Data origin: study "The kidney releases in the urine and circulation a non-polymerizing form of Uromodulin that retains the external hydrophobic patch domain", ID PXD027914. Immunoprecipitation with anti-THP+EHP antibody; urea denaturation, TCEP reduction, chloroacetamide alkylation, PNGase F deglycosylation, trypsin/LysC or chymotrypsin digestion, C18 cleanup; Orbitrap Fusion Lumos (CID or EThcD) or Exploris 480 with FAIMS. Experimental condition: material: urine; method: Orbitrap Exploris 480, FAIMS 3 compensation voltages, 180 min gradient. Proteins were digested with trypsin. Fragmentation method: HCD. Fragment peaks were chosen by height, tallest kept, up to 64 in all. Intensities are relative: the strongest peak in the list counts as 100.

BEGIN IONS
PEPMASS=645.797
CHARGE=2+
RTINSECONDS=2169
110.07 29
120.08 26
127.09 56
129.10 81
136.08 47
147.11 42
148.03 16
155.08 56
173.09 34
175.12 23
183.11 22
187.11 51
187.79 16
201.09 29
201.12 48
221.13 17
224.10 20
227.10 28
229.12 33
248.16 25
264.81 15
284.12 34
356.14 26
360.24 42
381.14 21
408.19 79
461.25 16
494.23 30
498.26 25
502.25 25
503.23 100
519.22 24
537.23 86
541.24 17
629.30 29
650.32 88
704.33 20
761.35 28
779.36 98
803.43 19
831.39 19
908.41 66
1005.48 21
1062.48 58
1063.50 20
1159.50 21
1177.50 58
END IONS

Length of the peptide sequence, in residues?
Length: 11 residues.

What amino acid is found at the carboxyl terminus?
It is lysine (K).

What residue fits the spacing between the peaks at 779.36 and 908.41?
The separation is 129.05, consistent with glutamate (E) at residue mass 129.04.

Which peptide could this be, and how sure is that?
LDGPEEIEC(cam)TK
Probability correct: 99%
Other candidates: -

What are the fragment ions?
y1 at 147.11; y2 at 248.16; y3 at 408.19; y4 at 537.23; y5 at 650.32; y6 at 779.36; y7 at 908.41; y8++ at 503.23; y9 at 1062.48; y10 at 1177.50; b2 at 229.12; y1-H2O at 129.10; y4-H2O at 519.22; y6-H2O at 761.35; y10-H2O at 1159.50; b5-H2O at 494.23; a2 at 201.12; GP-CO internal at 127.09; GP internal at 155.08; PE internal at 227.10; GPE internal at 284.12; PEE internal at 356.14

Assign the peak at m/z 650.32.
Ion: y5. m/z: 650.32. Corresponds to the last 5 residues (IECTK), charge 1+.